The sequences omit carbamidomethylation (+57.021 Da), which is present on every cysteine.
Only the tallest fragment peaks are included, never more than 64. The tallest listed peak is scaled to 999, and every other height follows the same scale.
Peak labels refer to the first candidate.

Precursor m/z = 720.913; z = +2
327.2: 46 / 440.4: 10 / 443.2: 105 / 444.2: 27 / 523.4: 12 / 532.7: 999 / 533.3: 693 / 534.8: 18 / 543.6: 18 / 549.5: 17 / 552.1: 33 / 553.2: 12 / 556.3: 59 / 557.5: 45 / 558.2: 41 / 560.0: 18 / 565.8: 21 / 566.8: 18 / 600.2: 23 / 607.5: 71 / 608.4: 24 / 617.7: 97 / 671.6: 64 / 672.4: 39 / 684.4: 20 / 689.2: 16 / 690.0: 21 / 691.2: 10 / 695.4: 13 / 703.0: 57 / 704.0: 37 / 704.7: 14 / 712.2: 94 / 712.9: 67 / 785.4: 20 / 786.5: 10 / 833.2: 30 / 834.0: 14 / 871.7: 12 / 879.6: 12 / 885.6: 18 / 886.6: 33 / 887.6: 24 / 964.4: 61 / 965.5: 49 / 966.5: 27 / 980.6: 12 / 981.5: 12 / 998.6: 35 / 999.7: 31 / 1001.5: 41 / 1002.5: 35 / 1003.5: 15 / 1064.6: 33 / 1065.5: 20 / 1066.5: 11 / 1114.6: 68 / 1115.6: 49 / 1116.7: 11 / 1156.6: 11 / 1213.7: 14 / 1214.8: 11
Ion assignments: [(443.2, "y4"), (556.3, "y5 +L"), (684.4, "y6 +K"), (1001.5, "y9 +DTT"), (1114.6, "y10 +I"), (607.5, "y11++ +V"), (327.2, "b3 +NLV"), (998.6, "b9"), (712.2, "parent-H2O++"), (444.2, "y4 isotope"), (1115.6, "y10 isotope")]
Sequence: NLVIDTTKLPNGR
Probability: 0.99
Mods: none; Molecular formula: C62H109N19O20; Matched intensity: 17%; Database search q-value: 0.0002; Protein: Uncharacterized protein (CHLRE_12g554350v5, A0A2K3D5W8); Residues: 279-291; Species: Chlamydomonas reinhardtii; Measured neutral mass: 1439.811 Da; Order not fixed by the main ion series: N1-L2, D5-T7, P10-R13

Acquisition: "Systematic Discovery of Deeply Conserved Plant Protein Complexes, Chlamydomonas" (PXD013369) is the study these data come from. The specimen is from Chlamydomonas reinhardtii. Conditions of this sample: run type: fraction series; strain: UTEX 2337 (cell wall-less); material: whole cells; extract: nuclear extract (CelLytic PN kit); method: size exclusion fractionation (BioSep-SEC-s4000), Orbitrap Fusion; fraction: 14. Enzyme used for proteolysis: trypsin. Fragment masses are of low resolution, good to about 0.5 m/z.